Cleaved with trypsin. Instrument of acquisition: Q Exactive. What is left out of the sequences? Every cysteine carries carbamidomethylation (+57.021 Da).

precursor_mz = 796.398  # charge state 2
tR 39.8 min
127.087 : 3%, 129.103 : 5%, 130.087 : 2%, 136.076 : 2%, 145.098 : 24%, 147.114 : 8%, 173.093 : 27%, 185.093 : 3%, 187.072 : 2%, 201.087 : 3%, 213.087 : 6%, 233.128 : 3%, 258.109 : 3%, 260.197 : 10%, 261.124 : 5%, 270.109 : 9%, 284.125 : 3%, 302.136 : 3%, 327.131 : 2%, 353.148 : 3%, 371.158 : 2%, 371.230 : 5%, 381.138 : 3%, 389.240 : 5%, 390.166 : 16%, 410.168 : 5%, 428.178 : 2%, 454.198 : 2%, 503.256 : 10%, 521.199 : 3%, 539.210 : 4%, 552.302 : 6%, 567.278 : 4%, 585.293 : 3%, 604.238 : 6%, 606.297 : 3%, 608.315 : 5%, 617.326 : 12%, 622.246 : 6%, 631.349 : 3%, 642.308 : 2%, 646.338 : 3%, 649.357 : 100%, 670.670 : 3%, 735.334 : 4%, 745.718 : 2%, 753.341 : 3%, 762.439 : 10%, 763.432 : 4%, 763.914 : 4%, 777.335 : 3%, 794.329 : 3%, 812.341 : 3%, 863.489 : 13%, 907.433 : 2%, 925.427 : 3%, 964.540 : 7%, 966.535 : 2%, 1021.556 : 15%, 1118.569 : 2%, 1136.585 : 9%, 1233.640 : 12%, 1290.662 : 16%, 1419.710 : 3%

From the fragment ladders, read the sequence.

Since the precursor at m/z 796.398 has charge 2+, its neutral mass is 1590.781 Da.

y-ion series, C-terminus onward, starting at 19.018 (water plus a proton):
y1 147.114: +128.096 = K
y2 260.197: +113.083 = L/I
y3 389.240: +129.043 = E
y4 552.302: +163.062 = Y
y5 649.357: +97.055 = P
y6 762.439: +113.082 = L/I
y7 863.489: +101.050 = T
y8 964.540: +101.051 = T
y9 1021.556: +57.016 = G
y10 1136.585: +115.029 = D
y11 1233.640: +97.055 = P
y12 1290.662: +57.022 = G
y13 1419.710: +129.048 = E
Subtracting the last y ion from MH+: 172.08 = maybe A + T; order not shown

b series, reading in from the N-terminus, initial value a proton (1.007):
b2 173.093: +172.086 = maybe A + T; order not shown
b3 302.136: +129.043 = E

Putting the steps together: [172.086 Da]EGPDGTTLPYELK. This is not a full sequence. L is written for L/I.

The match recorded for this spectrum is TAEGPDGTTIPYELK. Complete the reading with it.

172.086 = TA (calculated 172.085)
The whole peptide comes to 1590.778 Da, against 1590.781 measured.

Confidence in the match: 0.99
Peak assignments: {"y1-H2O": 129.103, "y1-NH3": 130.087, "imm Y": 136.076, "a2": 145.098, "y1": 147.114, "b2": 173.093, "PD-CO internal": 185.093, "EG internal": 187.072, "AE internal": 201.087, "PD internal": 213.087, "PY-CO internal": 233.128, "AEG internal": 258.109, "y2": 260.197, "PY internal": 261.124, "GPD internal": 270.109, "b3-H2O": 284.125, "b3": 302.136, "GPDG internal": 327.131, "PDGT internal": 371.158, "y3-H2O": 371.230, "y3": 389.240, "PYE internal": 390.166, "y4": 552.302, "PDGTTI internal": 585.293, "y11-H2O(2+)": 608.315, "y11(2+)": 617.326, "y5-H2O": 631.349, "y5": 649.357, "y6": 762.439, "b9-H2O": 812.341, "y7": 863.489, "b10-H2O": 925.427, "y8": 964.540, "y9": 1021.556, "y10-H2O": 1118.569, "y10": 1136.585, "y11": 1233.640, "y12": 1290.662, "y13": 1419.710}